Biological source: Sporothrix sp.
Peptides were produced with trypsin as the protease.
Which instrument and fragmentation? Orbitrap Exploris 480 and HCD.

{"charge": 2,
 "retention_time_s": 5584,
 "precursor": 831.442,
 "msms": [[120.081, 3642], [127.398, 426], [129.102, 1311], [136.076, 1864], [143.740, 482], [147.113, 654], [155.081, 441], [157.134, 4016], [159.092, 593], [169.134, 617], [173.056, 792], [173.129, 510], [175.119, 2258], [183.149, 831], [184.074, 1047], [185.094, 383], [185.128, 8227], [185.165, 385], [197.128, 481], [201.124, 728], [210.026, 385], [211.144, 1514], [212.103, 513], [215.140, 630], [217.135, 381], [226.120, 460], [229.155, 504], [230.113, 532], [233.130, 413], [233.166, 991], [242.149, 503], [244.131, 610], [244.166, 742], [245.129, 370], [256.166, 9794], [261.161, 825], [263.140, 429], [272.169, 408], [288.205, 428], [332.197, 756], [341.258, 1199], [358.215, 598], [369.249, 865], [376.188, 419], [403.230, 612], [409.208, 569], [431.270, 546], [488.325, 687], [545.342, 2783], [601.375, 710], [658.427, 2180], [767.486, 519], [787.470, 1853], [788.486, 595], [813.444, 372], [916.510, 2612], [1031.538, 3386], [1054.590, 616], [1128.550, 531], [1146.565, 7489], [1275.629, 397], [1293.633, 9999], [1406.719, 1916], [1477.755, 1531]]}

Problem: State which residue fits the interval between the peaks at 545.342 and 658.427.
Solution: The gap equals 113.085 and corresponds to leucine or isoleucine (L/I), which has a residue mass of 113.084.

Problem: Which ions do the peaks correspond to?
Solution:
  1293.633 y11
  256.166 b3
  185.128 b2
  1146.565 y10
  157.134 a2
  120.081 Imm-F
  1031.538 y9
  545.342 y5
  916.510 y8
  175.119 y1
  658.427 y6
  1406.719 y12
  787.470 y7
  1477.755 y13
  341.258 a4
  233.166 int. LF-CO
  369.249 b4
  261.161 int. LF
  332.197 int. ALF
  201.124 int. SL
  488.325 y4
  1128.550 y10-H2O
  173.129 int. SL-CO
  288.205 y2
  376.188 int. LFD
  1275.629 y11-H2O

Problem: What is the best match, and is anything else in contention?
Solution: LAALFDDEEIGSLLR [0.99]

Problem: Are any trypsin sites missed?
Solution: Count: 0.

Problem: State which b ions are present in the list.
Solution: b2, b3 and b4.

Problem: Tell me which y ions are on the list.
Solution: y1, y2, y4, y5, y6, y7, y8, y9, y10, y11, y12 and y13.

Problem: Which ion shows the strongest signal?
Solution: The identity of the m/z 1293.633 peak is y11: the last 11 residues (FDDEEIGSLLR), charge 1+.